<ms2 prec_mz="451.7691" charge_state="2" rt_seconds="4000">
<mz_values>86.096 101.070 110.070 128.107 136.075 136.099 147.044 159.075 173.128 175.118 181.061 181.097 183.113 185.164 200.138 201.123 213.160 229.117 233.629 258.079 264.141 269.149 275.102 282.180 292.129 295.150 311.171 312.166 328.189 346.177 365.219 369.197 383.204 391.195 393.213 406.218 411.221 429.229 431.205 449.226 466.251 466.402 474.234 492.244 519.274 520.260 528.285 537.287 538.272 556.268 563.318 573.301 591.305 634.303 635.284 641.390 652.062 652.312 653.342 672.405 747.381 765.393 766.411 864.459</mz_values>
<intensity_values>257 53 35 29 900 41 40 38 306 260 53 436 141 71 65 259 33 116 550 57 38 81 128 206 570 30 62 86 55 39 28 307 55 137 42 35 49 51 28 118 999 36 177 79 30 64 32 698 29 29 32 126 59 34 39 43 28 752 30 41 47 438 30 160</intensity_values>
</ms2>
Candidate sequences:
  IDVTVLSR	0.90
Molecular formula: C39H71N11O13
Calculated mass: 901.5233 Da
Intensity explained: 11%
Cleavages seen: 5 of 7
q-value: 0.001
Precursor neutral mass: 901.524 Da
Residues the ladder does not order: I1-D2, V5-L6
Labelled peaks:
mz,ion
86.096,L/I immonium
175.118,y1
201.123,a2
229.117,b2
328.189,b3
411.221,b4-H2O
429.229,b4
641.390,b6

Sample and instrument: Conditions of this sample: organism: Saccharomyces cerevisiae. Protease: trypsin. Fragmentation method: HCD.